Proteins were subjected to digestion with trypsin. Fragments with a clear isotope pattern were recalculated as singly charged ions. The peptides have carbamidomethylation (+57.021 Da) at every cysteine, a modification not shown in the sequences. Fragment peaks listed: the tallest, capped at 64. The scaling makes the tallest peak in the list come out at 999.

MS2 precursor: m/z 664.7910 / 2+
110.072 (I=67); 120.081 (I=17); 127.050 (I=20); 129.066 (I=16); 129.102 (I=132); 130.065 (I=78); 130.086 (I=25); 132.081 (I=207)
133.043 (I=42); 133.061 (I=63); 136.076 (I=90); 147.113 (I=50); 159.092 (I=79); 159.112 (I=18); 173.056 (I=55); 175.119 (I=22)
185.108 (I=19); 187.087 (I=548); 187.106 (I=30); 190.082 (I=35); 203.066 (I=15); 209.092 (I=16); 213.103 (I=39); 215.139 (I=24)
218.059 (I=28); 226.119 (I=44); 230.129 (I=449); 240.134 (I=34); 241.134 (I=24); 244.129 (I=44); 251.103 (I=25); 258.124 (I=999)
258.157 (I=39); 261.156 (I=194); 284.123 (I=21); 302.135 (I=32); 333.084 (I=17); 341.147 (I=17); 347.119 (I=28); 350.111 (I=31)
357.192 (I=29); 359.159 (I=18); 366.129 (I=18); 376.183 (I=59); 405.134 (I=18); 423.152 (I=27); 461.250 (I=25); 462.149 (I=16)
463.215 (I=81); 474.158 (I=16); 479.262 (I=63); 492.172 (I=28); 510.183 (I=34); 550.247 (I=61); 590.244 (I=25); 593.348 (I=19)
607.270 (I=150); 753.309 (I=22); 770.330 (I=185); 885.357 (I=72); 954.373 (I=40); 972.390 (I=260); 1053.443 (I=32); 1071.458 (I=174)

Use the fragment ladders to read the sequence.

The precursor has m/z 664.7910 and charge 2+, which gives a neutral mass of 1327.567 Da.

From a start of water plus a proton (19.018), the y ions read from the C-terminal end:
y1 147.113: +128.095 = K
y2 261.156: +114.043 = N
y3 376.183: +115.027 = D
y4 463.215: +87.032 = S
y5 550.247: +87.032 = S
y6 607.270: +57.023 = G
y7 770.330: +163.060 = Y
y8 885.357: +115.027 = D
y9 972.390: +87.033 = S
y10 1071.458: +99.068 = V
Taking the last y ion from MH+ leaves 257.12 = maybe A + W, or E + Q; order not shown

b ions in order from the N-terminus, measured from a proton (1.007):
b2 258.124: +257.117 = maybe A + W, or E + Q; order not shown
b3 357.192: +99.068 = V

That gives (257.117 Da)VSDYGSSDNK; these steps do not settle the rest.

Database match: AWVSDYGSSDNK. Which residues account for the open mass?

The gap of 257.117 is AW, calculated 257.116.
Calculated mass 1327.568 Da; observed 1327.567 Da.

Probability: 0.99
Ions assigned: y1-H2O 129.102; y1-NH3 130.086; Y immonium 136.076; y1 147.113; W immonium 159.092; int. VS-CO 159.112; int. VS 187.106; int. SD 203.066; a2 230.129; y2-NH3 244.129; b2 258.124; y2 261.156; int. VSD-H2O 284.123; int. VSD 302.135; int. GSSD 347.119; b3 357.192; y3-NH3 359.159; int. SDY 366.129; y3 376.183; int. SDYG 423.152; y4 463.215; y5 550.247; y6-NH3 590.244; y6 607.270; y7-NH3 753.309; y7 770.330; y8 885.357; y9-H2O 954.373; y9 972.390; y10-H2O 1053.443; y10 1071.458